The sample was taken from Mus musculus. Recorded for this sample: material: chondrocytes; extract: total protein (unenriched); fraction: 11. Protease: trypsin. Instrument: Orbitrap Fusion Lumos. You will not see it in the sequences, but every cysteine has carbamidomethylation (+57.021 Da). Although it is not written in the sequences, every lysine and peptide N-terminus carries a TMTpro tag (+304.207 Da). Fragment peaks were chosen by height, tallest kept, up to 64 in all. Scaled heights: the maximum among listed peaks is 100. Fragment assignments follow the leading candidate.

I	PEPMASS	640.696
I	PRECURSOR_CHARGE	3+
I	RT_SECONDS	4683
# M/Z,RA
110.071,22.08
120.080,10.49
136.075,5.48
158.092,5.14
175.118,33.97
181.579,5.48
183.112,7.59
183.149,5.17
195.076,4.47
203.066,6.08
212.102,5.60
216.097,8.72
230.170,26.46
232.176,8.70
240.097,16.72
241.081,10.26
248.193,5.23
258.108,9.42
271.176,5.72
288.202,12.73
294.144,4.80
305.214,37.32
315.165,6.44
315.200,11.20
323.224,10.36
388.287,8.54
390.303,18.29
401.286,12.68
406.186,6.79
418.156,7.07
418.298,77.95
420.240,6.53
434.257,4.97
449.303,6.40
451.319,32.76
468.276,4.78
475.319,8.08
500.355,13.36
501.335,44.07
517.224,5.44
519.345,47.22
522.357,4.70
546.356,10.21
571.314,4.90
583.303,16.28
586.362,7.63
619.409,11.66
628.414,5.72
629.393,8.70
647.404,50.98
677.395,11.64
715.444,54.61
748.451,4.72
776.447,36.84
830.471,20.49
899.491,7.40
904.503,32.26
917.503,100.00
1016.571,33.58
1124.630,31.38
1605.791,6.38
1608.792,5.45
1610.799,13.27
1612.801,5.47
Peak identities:
175.118	y1
288.202	y2
401.286	y3
500.355	y4
628.414	y5
715.444	y6
830.471	y7
917.503	y8
1016.571	y9
418.298	b1
519.345	b2
647.404	b3
776.447	b4
904.503	b5
158.092	y1-NH3
271.176	y2-NH3
899.491	y8-H2O
501.335	b2-H2O
629.393	b3-H2O
390.303	a1
619.409	a3
748.451	a4
203.066	int(SD)
216.097	int(SQ)
240.097	int(QE-H2O)
258.108	int(QE)
315.165	int(QVS)
418.156	int(SDSQ)
305.214	intact tag
Interpretation: LTQEQVSDSQVLIR (confidence 99%)
Modified residues: only the fixed ones
Elemental formula: C76[13C]7H143N21[15N]2O28
Calculated monoisotopic mass: 1919.0648 Da
Share of listed intensity explained: 68%
Cleavages seen: 13 of 13
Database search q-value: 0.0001
Stretches of unproven order: none